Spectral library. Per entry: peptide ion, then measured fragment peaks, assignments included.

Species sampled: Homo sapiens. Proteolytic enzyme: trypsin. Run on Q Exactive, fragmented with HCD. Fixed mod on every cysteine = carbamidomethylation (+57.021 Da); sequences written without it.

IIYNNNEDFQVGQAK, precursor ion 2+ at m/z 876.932
127.087 136
127.097 136
129.065 129
129.101 203 y1-H2O
133.042 141
136.075 817 imm Y
143.117 116
147.112 151 y1
155.080 220
169.133 86
173.127 139
175.118 137
179.047 374
187.107 94
195.076 93
199.180 734 a2
201.122 159 y2-NH3
212.102 150
215.137 260
218.149 358 y2
225.124 103
227.174 450 b2
228.134 94 int QV
229.118 137
233.092 116
240.097 179
242.149 107
249.158 119
258.107 302
260.123 810
278.112 202 int YN
279.168 98
290.079 459
294.179 177
311.169 145
313.037 113
328.195 131 y3-H2O
329.181 124 y3-NH3
392.155 137 int YNN
403.229 999 y4
414.181 180
430.419 119
502.298 591 y5
556.766 134
587.291 130
613.323 197 y6-NH3
630.357 360 y6
777.420 328 y7
823.420 186
824.404 175
892.445 413 y8
1021.491 361 y9
1072.486 160
1097.437 241
1135.514 227
1136.540 197
1213.633 232
1218.166 161
1249.566 392 y11
1363.616 416 y12
1509.654 184 y13-NH3
1526.685 273 y13
1528.715 179
1660.003 172
Reliability: 0.99

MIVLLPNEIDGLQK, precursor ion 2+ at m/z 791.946
112.614 34
120.081 94
129.102 37 y1-H2O
130.085 27 y1-NH3
136.075 70
172.115 150
185.164 131 int IV-CO
199.179 34 int LL-CO
212.103 90 int PN
213.159 258 int IV
217.096 33
217.136 684 a2
227.175 72 int LL
234.123 117
240.133 27
245.131 902 b2
257.160 33 y2-H2O
258.144 73 y2-NH3
262.117 41
275.170 60 y2
286.139 36 int IDG
299.176 55
313.193 58
326.243 220 int IVL
341.145 233 int PNE
344.199 774 b3
358.214 140
388.255 29 y3
409.207 28
412.263 45
426.237 45
429.289 97 a4
445.275 290 y4
454.228 127 int LPNE
457.283 190 b4
473.245 28
507.267 104 y9++
525.232 29
548.283 26
560.303 163 y5
569.255 126 int PNEID
609.253 29
626.274 76 int PNEIDG
673.388 95 y6
711.364 125
722.337 29
739.361 90
763.438 33
777.396 35
802.434 59 y7
849.416 30
855.344 105
867.415 67
899.445 29 y8-NH3
916.470 86 y8
945.480 167
968.432 42
995.518 70 y9-H2O
996.500 94 y9-NH3
1013.523 999 y9
1126.609 183 y10
1239.689 110 y11
1338.767 70 y12
1339.754 37
Reliability: 0.99